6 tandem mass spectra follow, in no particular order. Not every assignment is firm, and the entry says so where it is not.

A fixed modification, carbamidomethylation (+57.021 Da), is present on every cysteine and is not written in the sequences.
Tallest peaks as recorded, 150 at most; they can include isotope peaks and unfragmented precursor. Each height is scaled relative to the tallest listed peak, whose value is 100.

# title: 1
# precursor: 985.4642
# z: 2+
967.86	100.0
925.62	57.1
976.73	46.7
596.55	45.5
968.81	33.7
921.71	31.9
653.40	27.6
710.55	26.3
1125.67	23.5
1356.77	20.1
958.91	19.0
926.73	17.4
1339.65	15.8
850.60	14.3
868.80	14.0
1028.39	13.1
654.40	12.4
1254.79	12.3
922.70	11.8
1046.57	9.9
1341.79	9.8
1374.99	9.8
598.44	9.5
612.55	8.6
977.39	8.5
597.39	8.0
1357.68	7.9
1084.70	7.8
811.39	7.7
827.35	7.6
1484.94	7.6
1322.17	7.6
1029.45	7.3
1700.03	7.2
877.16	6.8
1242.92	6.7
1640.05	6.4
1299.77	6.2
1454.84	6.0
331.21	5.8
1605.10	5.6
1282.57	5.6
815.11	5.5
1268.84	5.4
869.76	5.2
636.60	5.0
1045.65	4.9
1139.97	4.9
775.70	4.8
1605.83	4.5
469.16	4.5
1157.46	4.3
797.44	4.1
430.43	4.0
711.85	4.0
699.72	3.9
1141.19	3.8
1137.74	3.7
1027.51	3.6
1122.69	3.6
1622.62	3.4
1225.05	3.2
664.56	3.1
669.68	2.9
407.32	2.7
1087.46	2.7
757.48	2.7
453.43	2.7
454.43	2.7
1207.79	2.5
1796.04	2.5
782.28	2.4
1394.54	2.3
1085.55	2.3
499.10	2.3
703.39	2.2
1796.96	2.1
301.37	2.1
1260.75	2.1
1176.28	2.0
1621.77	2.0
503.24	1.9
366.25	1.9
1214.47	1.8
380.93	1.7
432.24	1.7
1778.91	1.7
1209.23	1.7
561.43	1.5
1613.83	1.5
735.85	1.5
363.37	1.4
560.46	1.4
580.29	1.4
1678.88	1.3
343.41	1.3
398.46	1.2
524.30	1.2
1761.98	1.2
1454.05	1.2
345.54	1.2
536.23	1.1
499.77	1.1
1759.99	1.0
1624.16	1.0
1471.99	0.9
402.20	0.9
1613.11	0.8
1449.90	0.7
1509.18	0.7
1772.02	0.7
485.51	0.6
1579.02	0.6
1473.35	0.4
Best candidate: QAASQE(+14.02)SEEAGGTGGPPAGVR - 0.65; or QAASQESE(+14.02)EAGGTGGPPAGVR - 0.20; or anything else - 0.15
Labelled peaks for the first candidate: 331.21 y3, 499.10 y12 2+, 596.55 y6, 597.39 y6 M+1, 612.55 b6-NH3, 653.40 y7, 654.40 y7 M+1, 710.55 y8, 850.60 y10-H2O or y18 2+, 868.80 y10, 869.76 y10 M+1, 921.71 y20 2+, 925.62 y11, 926.73 y11 M+1, 976.73 precursor-H2O 2+, 977.39 precursor-NH3 2+, 1027.51 b10-H2O, 1045.65 b10, 1084.70 b11-H2O, 1125.67 y13, 1254.79 y14, 1260.75 b13, 1299.77 b14-H2O, 1341.79 y15, 1356.77 b15-H2O, 1454.84 b16-NH3, 1484.94 y16, 1678.88 b19-H2O, 1700.03 y18, 1796.04 b20, 1796.96 b20 M+1

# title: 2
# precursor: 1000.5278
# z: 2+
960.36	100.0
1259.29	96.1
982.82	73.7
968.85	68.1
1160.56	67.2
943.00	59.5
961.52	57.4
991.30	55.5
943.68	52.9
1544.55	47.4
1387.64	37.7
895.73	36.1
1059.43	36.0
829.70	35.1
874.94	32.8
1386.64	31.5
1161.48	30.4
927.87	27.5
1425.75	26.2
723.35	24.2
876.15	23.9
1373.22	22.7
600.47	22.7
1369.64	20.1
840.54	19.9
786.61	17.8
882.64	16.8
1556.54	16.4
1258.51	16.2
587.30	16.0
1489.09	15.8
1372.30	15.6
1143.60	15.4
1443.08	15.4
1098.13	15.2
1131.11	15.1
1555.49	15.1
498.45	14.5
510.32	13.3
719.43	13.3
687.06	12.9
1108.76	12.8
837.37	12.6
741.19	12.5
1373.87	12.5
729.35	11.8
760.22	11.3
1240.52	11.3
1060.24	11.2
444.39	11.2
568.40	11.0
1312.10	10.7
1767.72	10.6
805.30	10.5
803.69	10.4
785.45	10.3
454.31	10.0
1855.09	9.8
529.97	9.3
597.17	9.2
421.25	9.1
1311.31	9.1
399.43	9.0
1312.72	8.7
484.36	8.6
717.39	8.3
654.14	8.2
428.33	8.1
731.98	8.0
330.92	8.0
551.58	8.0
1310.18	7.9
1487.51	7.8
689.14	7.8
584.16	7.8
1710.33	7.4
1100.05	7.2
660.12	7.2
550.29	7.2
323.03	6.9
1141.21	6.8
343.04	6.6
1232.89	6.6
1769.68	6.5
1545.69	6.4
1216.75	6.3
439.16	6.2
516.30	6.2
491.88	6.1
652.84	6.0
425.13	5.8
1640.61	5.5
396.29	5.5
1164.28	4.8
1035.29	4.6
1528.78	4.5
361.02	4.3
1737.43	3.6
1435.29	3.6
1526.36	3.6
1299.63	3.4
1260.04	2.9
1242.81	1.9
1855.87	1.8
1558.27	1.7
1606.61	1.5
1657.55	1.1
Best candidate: DVQIGDIVTVGE(+14.02)CRPLSK - 0.85; or anything else - 0.15
Modifications: methylation on E12
Matched intensity: 42%
Labelled peaks: 343.04 b3, 439.16 b4-NH3, 444.39 y4, 600.47 y5, 687.06 y12 2+, 723.35 b7-H2O, 741.19 b7, 760.22 y6, 829.70 y15 2+, 840.54 b8, 943.00 y17 2+, 960.36 y8, 961.52 y8 M+1, 991.30 precursor-H2O 2+, 1059.43 y9, 1060.24 y9 M+1, 1143.60 y10-NH3, 1160.56 y10, 1161.48 y10 M+1, 1240.52 b12, 1259.29 y11, 1528.78 a14, 1544.55 y14, 1545.69 y14 M+1, 1556.54 b14

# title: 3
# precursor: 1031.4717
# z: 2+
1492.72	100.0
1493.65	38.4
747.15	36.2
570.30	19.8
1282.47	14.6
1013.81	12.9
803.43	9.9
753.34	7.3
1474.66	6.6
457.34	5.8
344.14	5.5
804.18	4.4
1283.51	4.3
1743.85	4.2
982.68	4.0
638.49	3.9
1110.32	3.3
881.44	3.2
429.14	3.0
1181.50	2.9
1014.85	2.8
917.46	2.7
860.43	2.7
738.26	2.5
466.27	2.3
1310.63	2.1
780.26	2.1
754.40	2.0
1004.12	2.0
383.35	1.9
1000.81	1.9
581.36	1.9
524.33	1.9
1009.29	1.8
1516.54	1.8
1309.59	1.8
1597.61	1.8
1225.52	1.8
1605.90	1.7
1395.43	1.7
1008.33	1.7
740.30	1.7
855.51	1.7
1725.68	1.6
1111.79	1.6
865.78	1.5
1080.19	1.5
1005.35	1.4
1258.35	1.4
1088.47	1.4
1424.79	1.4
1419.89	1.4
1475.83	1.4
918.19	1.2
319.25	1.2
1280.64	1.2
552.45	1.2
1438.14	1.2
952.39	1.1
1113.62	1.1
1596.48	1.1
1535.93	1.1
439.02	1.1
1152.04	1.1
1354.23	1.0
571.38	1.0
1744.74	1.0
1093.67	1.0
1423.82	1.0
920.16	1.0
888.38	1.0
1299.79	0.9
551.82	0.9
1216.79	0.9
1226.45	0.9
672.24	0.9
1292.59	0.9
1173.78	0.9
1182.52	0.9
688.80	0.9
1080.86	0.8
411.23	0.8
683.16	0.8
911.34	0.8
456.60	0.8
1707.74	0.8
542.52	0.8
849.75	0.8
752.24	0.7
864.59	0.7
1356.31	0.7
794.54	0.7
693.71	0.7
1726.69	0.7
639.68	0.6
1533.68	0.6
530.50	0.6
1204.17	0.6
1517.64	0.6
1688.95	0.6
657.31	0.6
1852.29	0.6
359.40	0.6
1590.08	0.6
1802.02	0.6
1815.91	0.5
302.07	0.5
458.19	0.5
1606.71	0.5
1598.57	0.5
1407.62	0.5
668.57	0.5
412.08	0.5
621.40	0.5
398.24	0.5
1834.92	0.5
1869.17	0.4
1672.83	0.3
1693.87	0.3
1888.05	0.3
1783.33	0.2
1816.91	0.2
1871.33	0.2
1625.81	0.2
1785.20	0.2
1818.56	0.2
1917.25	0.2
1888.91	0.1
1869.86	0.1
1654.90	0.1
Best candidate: (+42.01)-ADDLLPLGDQTQDGDFGSR - 0.85; or anything else - 0.15
Modifications: acetylation on the N-terminus
Matched intensity: 69%
Labelled peaks: 344.14 b3, 429.14 a4, 457.34 b4, 458.19 b4 M+1, 466.27 y4, 570.30 b5, 571.38 b5 M+1, 638.49 y6, 639.68 y6 M+1, 747.15 y14 2+, 753.34 y7, 754.40 y7 M+1, 803.43 y15 2+, 881.44 y8, 917.46 y17 2+, 1181.50 b11, 1182.52 b11 M+1, 1282.47 y12, 1283.51 y12 M+1, 1474.66 y14-H2O, 1475.83 y14-H2O M+1, 1492.72 y14, 1493.65 y14 M+1, 1743.85 b16, 1744.74 b16 M+1

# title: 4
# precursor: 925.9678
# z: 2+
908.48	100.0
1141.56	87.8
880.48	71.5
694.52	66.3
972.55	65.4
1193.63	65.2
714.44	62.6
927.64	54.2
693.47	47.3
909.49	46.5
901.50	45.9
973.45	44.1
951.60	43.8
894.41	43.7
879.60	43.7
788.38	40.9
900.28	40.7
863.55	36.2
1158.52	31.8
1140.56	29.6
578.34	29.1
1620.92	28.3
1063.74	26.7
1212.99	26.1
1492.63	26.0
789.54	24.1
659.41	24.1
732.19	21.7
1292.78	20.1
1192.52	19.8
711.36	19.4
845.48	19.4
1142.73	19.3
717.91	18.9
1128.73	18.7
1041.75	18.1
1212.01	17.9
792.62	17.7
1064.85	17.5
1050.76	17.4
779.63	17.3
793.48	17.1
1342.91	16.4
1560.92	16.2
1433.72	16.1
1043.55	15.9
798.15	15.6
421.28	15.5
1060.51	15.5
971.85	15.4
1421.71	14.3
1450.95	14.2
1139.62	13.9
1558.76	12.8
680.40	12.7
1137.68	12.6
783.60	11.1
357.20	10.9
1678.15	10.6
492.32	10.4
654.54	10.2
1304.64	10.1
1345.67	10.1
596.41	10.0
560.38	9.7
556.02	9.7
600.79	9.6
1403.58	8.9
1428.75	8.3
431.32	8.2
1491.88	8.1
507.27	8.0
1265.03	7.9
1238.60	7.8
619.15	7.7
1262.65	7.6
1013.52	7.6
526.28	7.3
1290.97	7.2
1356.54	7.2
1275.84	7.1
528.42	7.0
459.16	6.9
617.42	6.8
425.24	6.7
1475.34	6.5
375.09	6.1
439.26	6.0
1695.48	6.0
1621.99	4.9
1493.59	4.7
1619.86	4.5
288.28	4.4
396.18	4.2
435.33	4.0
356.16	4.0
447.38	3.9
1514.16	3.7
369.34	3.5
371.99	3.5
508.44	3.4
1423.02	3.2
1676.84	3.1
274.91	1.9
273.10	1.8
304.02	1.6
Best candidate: (+26.02)-LYQEVEIASVDAFQGR - 0.90
Modifications: an acetaldehyde adduct on the N-terminus
Matched intensity: 32%
Labelled peaks: 431.32 b3, 507.27 y4, 508.44 y4 M+1, 560.38 b4, 578.34 y5, 659.41 b5, 693.47 y6, 788.38 b6, 789.54 b6 M+1, 792.62 y7, 879.60 y8, 901.50 b7, 972.55 b8, 973.45 b8 M+1, 1063.74 y10, 1064.85 y10 M+1, 1140.56 b10-H2O, 1141.56 b10-NH3, 1142.73 b10-NH3 M+1, 1158.52 b10, 1192.52 y11, 1491.88 b13, 1619.86 b14, 1676.84 b15

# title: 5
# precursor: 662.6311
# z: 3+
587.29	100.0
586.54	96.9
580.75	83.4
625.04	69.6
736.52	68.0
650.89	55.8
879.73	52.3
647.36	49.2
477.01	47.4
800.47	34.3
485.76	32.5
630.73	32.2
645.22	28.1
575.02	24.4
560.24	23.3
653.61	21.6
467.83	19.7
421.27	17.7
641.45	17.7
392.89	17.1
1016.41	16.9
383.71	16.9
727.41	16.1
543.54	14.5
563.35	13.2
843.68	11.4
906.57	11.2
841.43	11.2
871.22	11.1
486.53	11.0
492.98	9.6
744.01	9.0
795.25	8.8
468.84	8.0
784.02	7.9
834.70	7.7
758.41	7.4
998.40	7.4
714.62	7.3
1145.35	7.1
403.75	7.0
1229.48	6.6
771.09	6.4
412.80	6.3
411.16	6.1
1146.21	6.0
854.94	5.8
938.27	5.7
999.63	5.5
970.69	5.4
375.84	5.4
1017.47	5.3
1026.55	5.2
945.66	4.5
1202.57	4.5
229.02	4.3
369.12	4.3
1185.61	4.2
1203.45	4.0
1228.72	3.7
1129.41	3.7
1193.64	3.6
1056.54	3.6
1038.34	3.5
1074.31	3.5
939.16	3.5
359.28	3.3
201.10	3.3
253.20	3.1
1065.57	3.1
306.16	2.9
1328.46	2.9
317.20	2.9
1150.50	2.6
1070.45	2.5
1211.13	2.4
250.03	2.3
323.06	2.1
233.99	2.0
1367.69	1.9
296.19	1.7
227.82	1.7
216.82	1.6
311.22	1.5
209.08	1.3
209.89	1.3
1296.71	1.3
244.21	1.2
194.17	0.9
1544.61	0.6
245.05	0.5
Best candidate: IDASKNEE(+14.02)DEGHSNSSPR - 0.75; or IDASKNEED(+14.02)EGHSNSSPR - 0.05; or IDASKNE(+14.02)EDEGHSNSSPR - 0.05
Labelled peaks for the first candidate: 201.10 a2, 229.02 b2, 369.12 b4-H2O, 392.89 y7 2+, 421.27 y8 2+, 485.76 y9 2+, 543.54 y10 2+ or b15 3+, 560.24 y5, 563.35 y15 3+, 586.54 y16 3+, 625.04 y17 3+, 647.36 y6, 727.41 y13-H2O 2+, 736.52 y13 2+, 758.41 b7, 771.09 b14 2+, 800.47 y14 2+, 841.43 y8, 843.68 y15 2+, 879.73 y16 2+, 906.57 b17 2+, 998.40 b9-H2O, 1016.41 b9, 1017.47 b9 M+1, 1145.35 b10, 1146.21 b10 M+1, 1202.57 b11, 1203.45 b11 M+1

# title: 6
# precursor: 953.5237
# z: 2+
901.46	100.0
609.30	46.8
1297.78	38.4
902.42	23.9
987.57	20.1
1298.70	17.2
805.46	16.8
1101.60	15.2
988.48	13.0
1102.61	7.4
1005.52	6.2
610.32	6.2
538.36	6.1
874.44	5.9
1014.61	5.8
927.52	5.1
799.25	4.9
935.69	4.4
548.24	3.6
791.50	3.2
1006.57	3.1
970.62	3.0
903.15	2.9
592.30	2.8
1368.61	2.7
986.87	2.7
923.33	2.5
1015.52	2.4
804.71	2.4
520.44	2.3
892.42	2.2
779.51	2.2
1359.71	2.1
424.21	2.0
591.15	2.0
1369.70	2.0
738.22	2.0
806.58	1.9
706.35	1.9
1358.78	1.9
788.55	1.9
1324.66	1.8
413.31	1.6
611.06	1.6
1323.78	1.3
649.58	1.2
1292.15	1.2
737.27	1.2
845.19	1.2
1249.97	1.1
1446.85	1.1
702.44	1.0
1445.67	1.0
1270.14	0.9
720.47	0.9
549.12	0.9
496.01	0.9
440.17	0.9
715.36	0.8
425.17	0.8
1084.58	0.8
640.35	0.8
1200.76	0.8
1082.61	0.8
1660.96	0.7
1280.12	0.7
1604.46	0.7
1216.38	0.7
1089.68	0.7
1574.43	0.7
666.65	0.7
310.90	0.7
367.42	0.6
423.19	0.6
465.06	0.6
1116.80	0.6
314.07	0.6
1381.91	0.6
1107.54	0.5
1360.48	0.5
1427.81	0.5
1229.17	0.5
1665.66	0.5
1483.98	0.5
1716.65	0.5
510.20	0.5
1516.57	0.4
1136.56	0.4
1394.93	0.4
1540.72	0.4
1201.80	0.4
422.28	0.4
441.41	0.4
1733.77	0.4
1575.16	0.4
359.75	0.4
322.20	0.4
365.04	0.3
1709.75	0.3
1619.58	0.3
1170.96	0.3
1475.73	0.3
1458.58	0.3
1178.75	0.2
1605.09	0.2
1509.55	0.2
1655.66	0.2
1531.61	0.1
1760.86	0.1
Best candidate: (+26.02)-LGLGGNAPVSIPQQSQSVK - 0.85; or anything else - 0.15
Modifications: an acetaldehyde adduct on the N-terminus
Matched intensity: 80%
Labelled peaks: 424.21 b5, 425.17 b5 M+1, 538.36 b6, 548.24 y5, 549.12 y5 M+1, 592.30 b7-NH3, 609.30 b7, 610.32 b7 M+1, 805.46 b9, 806.58 b9 M+1, 874.44 b10-H2O, 892.42 b10, 901.46 y8, 902.42 y8 M+1, 987.57 b11-H2O, 988.48 b11-H2O M+1, 1005.52 b11, 1006.57 b11 M+1, 1014.61 y9, 1015.52 y9 M+1, 1101.60 y10, 1102.61 b12, 1297.78 y12, 1298.70 y12 M+1, 1368.61 y13, 1369.70 y13 M+1

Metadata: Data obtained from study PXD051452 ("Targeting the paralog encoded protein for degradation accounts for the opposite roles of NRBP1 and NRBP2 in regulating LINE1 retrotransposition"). Sample origin: Homo sapiens. Digestion: trypsin. The fragment scans are low resolution (about ±0.5 m/z).